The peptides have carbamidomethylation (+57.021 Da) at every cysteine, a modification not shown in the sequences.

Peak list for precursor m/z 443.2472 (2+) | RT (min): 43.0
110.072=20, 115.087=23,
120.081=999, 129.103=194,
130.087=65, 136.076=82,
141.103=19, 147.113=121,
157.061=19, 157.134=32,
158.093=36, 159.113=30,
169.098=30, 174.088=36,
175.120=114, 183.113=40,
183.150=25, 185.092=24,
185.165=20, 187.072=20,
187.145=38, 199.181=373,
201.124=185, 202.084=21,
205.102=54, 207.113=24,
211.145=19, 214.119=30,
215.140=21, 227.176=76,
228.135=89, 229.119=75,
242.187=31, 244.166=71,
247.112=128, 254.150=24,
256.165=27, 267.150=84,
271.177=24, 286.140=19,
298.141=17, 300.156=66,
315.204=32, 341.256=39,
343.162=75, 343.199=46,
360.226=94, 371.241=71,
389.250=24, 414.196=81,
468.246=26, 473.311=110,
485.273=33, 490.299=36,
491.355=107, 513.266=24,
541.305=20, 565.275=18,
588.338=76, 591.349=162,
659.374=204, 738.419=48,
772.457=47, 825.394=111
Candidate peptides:
1) FFTTTLR (confidence 95%)
Error: +4.8 ppm
Explained intensity: 32%
Bond coverage: 5 of 6
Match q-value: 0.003
Measured neutral mass: 884.480 Da
Order taken from the database: T5-L6
Fragment ions:
175.120 y1+ +R
389.250 y3+ +TL
490.299 y4+ +T
591.349 y5+ +T
738.419 y6+ +F
158.093 y1-NH3+
271.177 y2-NH3+
371.241 y3-H2O+
267.150 a2+
120.081 imm F

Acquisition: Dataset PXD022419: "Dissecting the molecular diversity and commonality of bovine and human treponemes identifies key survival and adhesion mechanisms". Recorded for this sample: organism: Treponema sp. T19; material: cell pellet. The proteins underwent trypsin digestion. The experiment used Q Exactive as its mass spectrometer.